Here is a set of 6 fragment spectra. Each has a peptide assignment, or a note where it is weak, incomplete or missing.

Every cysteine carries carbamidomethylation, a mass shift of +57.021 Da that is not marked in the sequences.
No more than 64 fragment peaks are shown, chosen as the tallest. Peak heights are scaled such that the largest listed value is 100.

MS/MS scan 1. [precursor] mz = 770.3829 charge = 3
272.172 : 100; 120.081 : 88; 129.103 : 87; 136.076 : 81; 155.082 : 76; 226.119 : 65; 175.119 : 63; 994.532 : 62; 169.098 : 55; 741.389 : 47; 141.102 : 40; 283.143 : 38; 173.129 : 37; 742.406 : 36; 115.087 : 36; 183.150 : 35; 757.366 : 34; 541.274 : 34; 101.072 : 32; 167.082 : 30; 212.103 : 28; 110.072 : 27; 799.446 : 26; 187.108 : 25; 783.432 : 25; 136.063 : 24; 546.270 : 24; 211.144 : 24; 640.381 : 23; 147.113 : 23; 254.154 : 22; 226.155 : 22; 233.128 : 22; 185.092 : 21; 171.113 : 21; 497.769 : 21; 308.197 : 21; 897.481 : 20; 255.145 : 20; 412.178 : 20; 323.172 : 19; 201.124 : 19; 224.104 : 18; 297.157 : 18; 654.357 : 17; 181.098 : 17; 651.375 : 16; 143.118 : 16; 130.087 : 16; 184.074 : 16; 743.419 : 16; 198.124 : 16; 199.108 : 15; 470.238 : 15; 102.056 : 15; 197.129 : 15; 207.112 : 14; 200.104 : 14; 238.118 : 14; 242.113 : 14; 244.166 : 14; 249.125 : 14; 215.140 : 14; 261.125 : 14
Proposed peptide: TGVHYAQPYLTPATS(ph)PLSAPR at M+2
Estimated confidence: very low, 25%
Alternatives: TGVHYAQPYLT(ph)PATSPLSAPR at M+2 - very low, 10%; TGVHYAQPY(ph)LTPATSPLSAPR at M+2 - very low, 5%; TGVHYAQPYLTPAT(ph)SPLSAPR at M+2 - very low, 5%
Localization is not certain.
Annotated peaks for the first candidate:
272.172 : 100 "y2"; 120.081 : 88 "?"; 129.103 : 87 "?"; 136.076 : 81 "imm. Y"; 155.082 : 76 "?"; 226.119 : 65 "?"; 175.119 : 63 "y1"; 994.532 : 62 "?"; 169.098 : 55 "?"; 741.389 : 47 "?"; 141.102 : 40 "?"; 283.143 : 38 "?"; 173.129 : 37 "?"; 742.406 : 36 "?"; 115.087 : 36 "?"; 183.150 : 35 "?"; 757.366 : 34 "b7"; 541.274 : 34 "?"; 101.072 : 32 "imm. Q"; 167.082 : 30 "?"; 212.103 : 28 "?"; 110.072 : 27 "imm. H"; 799.446 : 26 "?"; 187.108 : 25 "?"; 783.432 : 25 "?"; 136.063 : 24 "?"; 546.270 : 24 "?"; 211.144 : 24 "?"; 640.381 : 23 "y6"; 147.113 : 23 "?"; 254.154 : 22 "?"; 226.155 : 22 "?"; 233.128 : 22 "?"; 185.092 : 21 "?"; 171.113 : 21 "?"; 497.769 : 21 "?"; 308.197 : 21 "?"; 897.481 : 20 "?"; 255.145 : 20 "y2-NH3"; 412.178 : 20 "?"; 323.172 : 19 "?"; 201.124 : 19 "?"; 224.104 : 18 "?"; 297.157 : 18 "?"; 654.357 : 17 "?"; 181.098 : 17 "?"; 651.375 : 16 "?"; 143.118 : 16 "?"; 130.087 : 16 "?"; 184.074 : 16 "?"; 743.419 : 16 "?"; 198.124 : 16 "?"; 199.108 : 15 "?"; 470.238 : 15 "?"; 102.056 : 15 "?"; 197.129 : 15 "?"; 207.112 : 14 "y4-NH3(2+)"; 200.104 : 14 "?"; 238.118 : 14 "?"; 242.113 : 14 "?"; 244.166 : 14 "?"; 249.125 : 14 "?"; 215.140 : 14 "?"; 261.125 : 14 "?"

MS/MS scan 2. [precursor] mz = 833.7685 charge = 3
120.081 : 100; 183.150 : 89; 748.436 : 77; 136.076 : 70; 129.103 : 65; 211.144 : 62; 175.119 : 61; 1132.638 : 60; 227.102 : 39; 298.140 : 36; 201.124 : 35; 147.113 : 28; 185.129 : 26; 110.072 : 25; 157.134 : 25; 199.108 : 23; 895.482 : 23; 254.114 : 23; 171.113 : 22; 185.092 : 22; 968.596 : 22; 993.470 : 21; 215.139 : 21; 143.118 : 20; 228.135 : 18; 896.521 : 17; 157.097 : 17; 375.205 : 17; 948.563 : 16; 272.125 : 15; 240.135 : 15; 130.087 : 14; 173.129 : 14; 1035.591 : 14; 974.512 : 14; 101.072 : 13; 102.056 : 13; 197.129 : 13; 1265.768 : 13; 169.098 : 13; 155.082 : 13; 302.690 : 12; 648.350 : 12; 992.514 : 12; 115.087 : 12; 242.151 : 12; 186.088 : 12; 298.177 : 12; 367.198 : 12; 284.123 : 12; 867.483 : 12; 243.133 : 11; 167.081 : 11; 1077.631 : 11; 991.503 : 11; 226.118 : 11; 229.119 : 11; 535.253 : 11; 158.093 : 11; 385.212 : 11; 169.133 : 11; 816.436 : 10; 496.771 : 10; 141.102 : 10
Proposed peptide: S(ph)RPPSQLFPIYPSSLPYTLVR at M+1
Estimated confidence: low, 60%
Alternatives: SRPPS(ph)QLFPIYPSSLPYTLVR at M+1 - very low, 30%
Localization is not certain.
Annotated peaks for the first candidate:
120.081 : 100 "imm. F"; 183.150 : 89 "?"; 748.436 : 77 "y6"; 136.076 : 70 "imm. Y"; 129.103 : 65 "?"; 211.144 : 62 "?"; 175.119 : 61 "y1"; 1132.638 : 60 "y10"; 227.102 : 39 "?"; 298.140 : 36 "?"; 201.124 : 35 "?"; 147.113 : 28 "?"; 185.129 : 26 "?"; 110.072 : 25 "?"; 157.134 : 25 "?"; 199.108 : 23 "?"; 895.482 : 23 "b8-H3PO4"; 254.114 : 23 "internal-PSS-H2O"; 171.113 : 22 "?"; 185.092 : 22 "?"; 968.596 : 22 "?"; 993.470 : 21 "b8"; 215.139 : 21 "?"; 143.118 : 20 "?"; 228.135 : 18 "?"; 896.521 : 17 "?"; 157.097 : 17 "?"; 375.205 : 17 "?"; 948.563 : 16 "y8"; 272.125 : 15 "internal-PSS"; 240.135 : 15 "?"; 130.087 : 14 "?"; 173.129 : 14 "?"; 1035.591 : 14 "y9"; 974.512 : 14 "?"; 101.072 : 13 "imm. Q"; 102.056 : 13 "?"; 197.129 : 13 "?"; 1265.768 : 13 "?"; 169.098 : 13 "?"; 155.082 : 13 "?"; 302.690 : 12 "?"; 648.350 : 12 "y11(2+)"; 992.514 : 12 "b9-H3PO4"; 115.087 : 12 "?"; 242.151 : 12 "?"; 186.088 : 12 "?"; 298.177 : 12 "internal-SLP"; 367.198 : 12 "?"; 284.123 : 12 "?"; 867.483 : 12 "?"; 243.133 : 11 "?"; 167.081 : 11 "?"; 1077.631 : 11 "?"; 991.503 : 11 "?"; 226.118 : 11 "?"; 229.119 : 11 "?"; 535.253 : 11 "?"; 158.093 : 11 "y1-NH3"; 385.212 : 11 "internal-PSSL"; 169.133 : 11 "?"; 816.436 : 10 "?"; 496.771 : 10 "b9-H3PO4(2+)"; 141.102 : 10 "?"

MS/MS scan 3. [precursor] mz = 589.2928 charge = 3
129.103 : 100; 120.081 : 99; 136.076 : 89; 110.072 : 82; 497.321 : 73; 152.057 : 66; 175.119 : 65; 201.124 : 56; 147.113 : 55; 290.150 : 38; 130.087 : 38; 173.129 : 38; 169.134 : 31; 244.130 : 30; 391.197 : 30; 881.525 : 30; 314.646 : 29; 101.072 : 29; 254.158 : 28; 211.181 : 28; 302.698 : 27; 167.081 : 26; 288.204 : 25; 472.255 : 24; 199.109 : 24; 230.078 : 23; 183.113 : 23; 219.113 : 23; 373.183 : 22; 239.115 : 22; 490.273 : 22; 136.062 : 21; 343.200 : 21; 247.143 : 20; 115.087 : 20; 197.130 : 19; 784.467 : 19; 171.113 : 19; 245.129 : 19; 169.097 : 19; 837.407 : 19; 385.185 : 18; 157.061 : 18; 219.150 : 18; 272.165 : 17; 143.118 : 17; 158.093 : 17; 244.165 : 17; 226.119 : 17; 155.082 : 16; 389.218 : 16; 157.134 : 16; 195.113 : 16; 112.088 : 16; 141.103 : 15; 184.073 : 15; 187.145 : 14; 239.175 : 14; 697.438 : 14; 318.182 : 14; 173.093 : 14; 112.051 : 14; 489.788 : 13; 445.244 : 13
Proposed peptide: SS(ph)PTHTPPPSTVPRPK
Estimated confidence: low, 60%
Alternatives: SSPTHT(ph)PPPSTVPRPK - very low, 25%; S(ph)SPTHTPPPSTVPRPK - very low, 15%
Localization is not certain.
Annotated peaks for the first candidate:
129.103 : 100 "y1-H2O"; 120.081 : 99 "?"; 136.076 : 89 "?"; 110.072 : 82 "imm. H"; 497.321 : 73 "y4"; 152.057 : 66 "?"; 175.119 : 65 "?"; 201.124 : 56 "?"; 147.113 : 55 "y1"; 290.150 : 38 "?"; 130.087 : 38 "y1-NH3"; 173.129 : 38 "?"; 169.134 : 31 "?"; 244.130 : 30 "?"; 391.197 : 30 "?"; 881.525 : 30 "y8"; 314.646 : 29 "?"; 101.072 : 29 "?"; 254.158 : 28 "?"; 211.181 : 28 "?"; 302.698 : 27 "?"; 167.081 : 26 "?"; 288.204 : 25 "?"; 472.255 : 24 "?"; 199.109 : 24 "?"; 230.078 : 23 "?"; 183.113 : 23 "?"; 219.113 : 23 "?"; 373.183 : 22 "?"; 239.115 : 22 "?"; 490.273 : 22 "?"; 136.062 : 21 "?"; 343.200 : 21 "?"; 247.143 : 20 "?"; 115.087 : 20 "?"; 197.130 : 19 "?"; 784.467 : 19 "y7"; 171.113 : 19 "?"; 245.129 : 19 "?"; 169.097 : 19 "?"; 837.407 : 19 "?"; 385.185 : 18 "?"; 157.061 : 18 "b2-H3PO4"; 219.150 : 18 "?"; 272.165 : 17 "?"; 143.118 : 17 "?"; 158.093 : 17 "?"; 244.165 : 17 "y2"; 226.119 : 17 "?"; 155.082 : 16 "?"; 389.218 : 16 "?"; 157.134 : 16 "?"; 195.113 : 16 "?"; 112.088 : 16 "imm. R-NH3"; 141.103 : 15 "?"; 184.073 : 15 "?"; 187.145 : 14 "?"; 239.175 : 14 "?"; 697.438 : 14 "y6"; 318.182 : 14 "?"; 173.093 : 14 "?"; 112.051 : 14 "?"; 489.788 : 13 "y9(2+)"; 445.244 : 13 "?"

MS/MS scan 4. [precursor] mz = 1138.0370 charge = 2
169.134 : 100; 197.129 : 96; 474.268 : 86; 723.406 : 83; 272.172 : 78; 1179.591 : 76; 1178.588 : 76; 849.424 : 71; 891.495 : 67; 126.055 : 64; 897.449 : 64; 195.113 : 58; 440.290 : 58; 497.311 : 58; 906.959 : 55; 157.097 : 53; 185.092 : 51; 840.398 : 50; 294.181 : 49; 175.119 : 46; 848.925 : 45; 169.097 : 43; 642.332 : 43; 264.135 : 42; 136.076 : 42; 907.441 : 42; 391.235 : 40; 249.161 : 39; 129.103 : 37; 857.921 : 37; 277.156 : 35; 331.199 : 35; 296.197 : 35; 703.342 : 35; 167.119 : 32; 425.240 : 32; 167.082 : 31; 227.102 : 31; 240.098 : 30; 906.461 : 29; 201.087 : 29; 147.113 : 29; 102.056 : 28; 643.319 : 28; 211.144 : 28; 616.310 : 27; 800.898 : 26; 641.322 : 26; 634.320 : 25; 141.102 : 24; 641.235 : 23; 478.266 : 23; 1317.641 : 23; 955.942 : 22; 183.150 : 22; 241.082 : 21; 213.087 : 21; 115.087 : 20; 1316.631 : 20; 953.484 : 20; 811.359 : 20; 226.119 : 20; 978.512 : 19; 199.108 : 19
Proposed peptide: IYSPPPVSSS(ph)PQLHNDTTPR at M+2
Estimated confidence: medium, 75%
Alternatives: IYSPPPVS(ph)SSPQLHNDTTPR at M+2 - very low, 10%; IYSPPPVSS(ph)SPQLHNDTTPR at M+2 - very low, 10%
Localization is not certain.
Annotated peaks for the first candidate:
169.134 : 100 "?"; 197.129 : 96 "?"; 474.268 : 86 "y4"; 723.406 : 83 "?"; 272.172 : 78 "y2"; 1179.591 : 76 "y10 M+1"; 1178.588 : 76 "y10"; 849.424 : 71 "?"; 891.495 : 67 "?"; 126.055 : 64 "?"; 897.449 : 64 "?"; 195.113 : 58 "?"; 440.290 : 58 "?"; 497.311 : 58 "?"; 906.959 : 55 "y17-H3PO4(2+) M+1"; 157.097 : 53 "?"; 185.092 : 51 "?"; 840.398 : 50 "y7"; 294.181 : 49 "internal-PPV"; 175.119 : 46 "y1"; 848.925 : 45 "?"; 169.097 : 43 "?"; 642.332 : 43 "?"; 264.135 : 42 "?"; 136.076 : 42 "imm. Y"; 907.441 : 42 "?"; 391.235 : 40 "internal-PPPV"; 249.161 : 39 "a2"; 129.103 : 37 "?"; 857.921 : 37 "y16-H3PO4(2+)"; 277.156 : 35 "b2"; 331.199 : 35 "?"; 296.197 : 35 "?"; 703.342 : 35 "y6"; 167.119 : 32 "?"; 425.240 : 32 "?"; 167.082 : 31 "?"; 227.102 : 31 "?"; 240.098 : 30 "?"; 906.461 : 29 "y17-H3PO4(2+)"; 201.087 : 29 "?"; 147.113 : 29 "?"; 102.056 : 28 "?"; 643.319 : 28 "?"; 211.144 : 28 "?"; 616.310 : 27 "?"; 800.898 : 26 "?"; 641.322 : 26 "?"; 634.320 : 25 "?"; 141.102 : 24 "?"; 641.235 : 23 "?"; 478.266 : 23 "internal-PPPVS"; 1317.641 : 23 "?"; 955.942 : 22 "?"; 183.150 : 22 "?"; 241.082 : 21 "?"; 213.087 : 21 "?"; 115.087 : 20 "?"; 1316.631 : 20 "?"; 953.484 : 20 "y8"; 811.359 : 20 "?"; 226.119 : 20 "?"; 978.512 : 19 "?"; 199.108 : 19 "?"

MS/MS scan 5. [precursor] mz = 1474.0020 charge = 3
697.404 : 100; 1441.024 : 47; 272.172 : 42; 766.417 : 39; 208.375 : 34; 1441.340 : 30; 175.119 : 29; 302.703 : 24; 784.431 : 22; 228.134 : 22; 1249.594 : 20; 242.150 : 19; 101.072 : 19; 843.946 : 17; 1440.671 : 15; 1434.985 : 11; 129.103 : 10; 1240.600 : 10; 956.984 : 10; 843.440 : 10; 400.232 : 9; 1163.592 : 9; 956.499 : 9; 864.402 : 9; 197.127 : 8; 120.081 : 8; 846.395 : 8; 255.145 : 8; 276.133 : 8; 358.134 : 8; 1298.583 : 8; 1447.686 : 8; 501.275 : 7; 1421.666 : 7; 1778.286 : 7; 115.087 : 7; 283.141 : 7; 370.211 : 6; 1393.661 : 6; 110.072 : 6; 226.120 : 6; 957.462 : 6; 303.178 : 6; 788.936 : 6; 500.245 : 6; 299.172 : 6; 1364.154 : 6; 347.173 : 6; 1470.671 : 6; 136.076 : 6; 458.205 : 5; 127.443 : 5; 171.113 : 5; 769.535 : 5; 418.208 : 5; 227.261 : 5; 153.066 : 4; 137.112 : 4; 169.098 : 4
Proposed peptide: AAVQFGAFSLNEEDDIDGDREEPETRPQPPQDS(ph)PVTQPR at M+2
Estimated confidence: medium, 80%
Alternatives: AAVQFGAFSLNEEDDIDGDREEPET(ph)RPQPPQDSPVTQPR at M+2 - very low, 5%
Localization is not certain.
Annotated peaks for the first candidate:
697.404 : 100 "y6"; 1441.024 : 47 "?"; 272.172 : 42 "y2"; 766.417 : 39 "y7-H3PO4"; 208.375 : 34 "?"; 1441.340 : 30 "?"; 175.119 : 29 "y1"; 302.703 : 24 "?"; 784.431 : 22 "?"; 228.134 : 22 "internal-VQ"; 1249.594 : 20 "y22-H3PO4(2+)"; 242.150 : 19 "b3"; 101.072 : 19 "imm. Q"; 843.946 : 17 "y15-H3PO4(2+) M+1"; 1440.671 : 15 "precursor-H3PO4(3+)"; 1434.985 : 11 "?"; 129.103 : 10 "?"; 1240.600 : 10 "?"; 956.984 : 10 "?"; 843.440 : 10 "y15-H3PO4(2+)"; 400.232 : 9 "y3"; 1163.592 : 9 "y20-H3PO4(2+)"; 956.499 : 9 "y17-H3PO4(2+)"; 864.402 : 9 "y7"; 197.127 : 8 "internal-PV"; 120.081 : 8 "imm. F"; 846.395 : 8 "y7-H2O"; 255.145 : 8 "y2-NH3"; 276.133 : 8 "internal-QF"; 358.134 : 8 "?"; 1298.583 : 8 "y22(2+)"; 1447.686 : 8 "?"; 501.275 : 7 "y4"; 1421.666 : 7 "?"; 1778.286 : 7 "?"; 115.087 : 7 "a2"; 283.141 : 7 "?"; 370.211 : 6 "b4"; 1393.661 : 6 "?"; 110.072 : 6 "?"; 226.120 : 6 "internal-PQ"; 957.462 : 6 "?"; 303.178 : 6 "?"; 788.936 : 6 "?"; 500.245 : 6 "b5-NH3"; 299.172 : 6 "internal-AVQ"; 1364.154 : 6 "?"; 347.173 : 6 "?"; 1470.671 : 6 "?"; 136.076 : 6 "?"; 458.205 : 5 "?"; 127.443 : 5 "?"; 171.113 : 5 "internal-AV"; 769.535 : 5 "?"; 418.208 : 5 "?"; 227.261 : 5 "?"; 153.066 : 4 "?"; 137.112 : 4 "?"; 169.098 : 4 "?"

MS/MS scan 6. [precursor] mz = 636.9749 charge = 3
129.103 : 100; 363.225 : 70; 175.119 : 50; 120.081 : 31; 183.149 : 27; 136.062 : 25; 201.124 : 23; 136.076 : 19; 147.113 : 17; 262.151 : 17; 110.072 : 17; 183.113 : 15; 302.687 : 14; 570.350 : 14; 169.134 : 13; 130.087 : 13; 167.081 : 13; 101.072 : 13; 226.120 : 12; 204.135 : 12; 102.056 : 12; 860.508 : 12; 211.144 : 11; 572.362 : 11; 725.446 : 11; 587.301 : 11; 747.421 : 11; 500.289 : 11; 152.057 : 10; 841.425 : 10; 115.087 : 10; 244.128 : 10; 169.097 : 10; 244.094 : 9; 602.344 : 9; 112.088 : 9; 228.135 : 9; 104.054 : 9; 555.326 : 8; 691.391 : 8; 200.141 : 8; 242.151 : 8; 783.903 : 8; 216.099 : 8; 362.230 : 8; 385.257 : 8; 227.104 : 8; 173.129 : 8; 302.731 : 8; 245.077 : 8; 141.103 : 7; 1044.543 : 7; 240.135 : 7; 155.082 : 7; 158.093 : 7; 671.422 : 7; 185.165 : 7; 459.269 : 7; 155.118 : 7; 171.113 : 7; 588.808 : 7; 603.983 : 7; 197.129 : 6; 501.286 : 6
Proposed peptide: KDS(ph)GNITNSADPSRPLR at M+1
Estimated confidence: low, 55%
Alternatives: KDSGNITNS(ph)ADPSRPLR at M+1 - very low, 20%; KDSGNIT(ph)NSADPSRPLR at M+1 - very low, 10%
Localization is not certain.
Annotated peaks for the first candidate:
129.103 : 100 "?"; 363.225 : 70 "y6(2+)"; 175.119 : 50 "y1"; 120.081 : 31 "?"; 183.149 : 27 "?"; 136.062 : 25 "?"; 201.124 : 23 "?"; 136.076 : 19 "?"; 147.113 : 17 "?"; 262.151 : 17 "?"; 110.072 : 17 "?"; 183.113 : 15 "?"; 302.687 : 14 "?"; 570.350 : 14 "?"; 169.134 : 13 "?"; 130.087 : 13 "?"; 167.081 : 13 "?"; 101.072 : 13 "?"; 226.120 : 12 "b2-H2O"; 204.135 : 12 "?"; 102.056 : 12 "?"; 860.508 : 12 "?"; 211.144 : 11 "?"; 572.362 : 11 "?"; 725.446 : 11 "y6"; 587.301 : 11 "?"; 747.421 : 11 "?"; 500.289 : 11 "?"; 152.057 : 10 "?"; 841.425 : 10 "y16-H3PO4(2+)"; 115.087 : 10 "?"; 244.128 : 10 "b2"; 169.097 : 10 "?"; 244.094 : 9 "?"; 602.344 : 9 "?"; 112.088 : 9 "imm. R-NH3"; 228.135 : 9 "?"; 104.054 : 9 "?"; 555.326 : 8 "?"; 691.391 : 8 "?"; 200.141 : 8 "?"; 242.151 : 8 "?"; 783.903 : 8 "y15-H3PO4(2+)"; 216.099 : 8 "?"; 362.230 : 8 "?"; 385.257 : 8 "y3"; 227.104 : 8 "b2-NH3"; 173.129 : 8 "?"; 302.731 : 8 "?"; 245.077 : 8 "?"; 141.103 : 7 "?"; 1044.543 : 7 "?"; 240.135 : 7 "?"; 155.082 : 7 "?"; 158.093 : 7 "y1-NH3"; 671.422 : 7 "?"; 185.165 : 7 "?"; 459.269 : 7 "?"; 155.118 : 7 "?"; 171.113 : 7 "?"; 588.808 : 7 "?"; 603.983 : 7 "precursor-H3PO4(3+)"; 197.129 : 6 "?"; 501.286 : 6 "?"

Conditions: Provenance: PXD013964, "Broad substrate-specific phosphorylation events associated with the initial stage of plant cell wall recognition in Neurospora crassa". Organism of origin: Neurospora crassa. enzyme=trypsin. Measured on Q Exactive.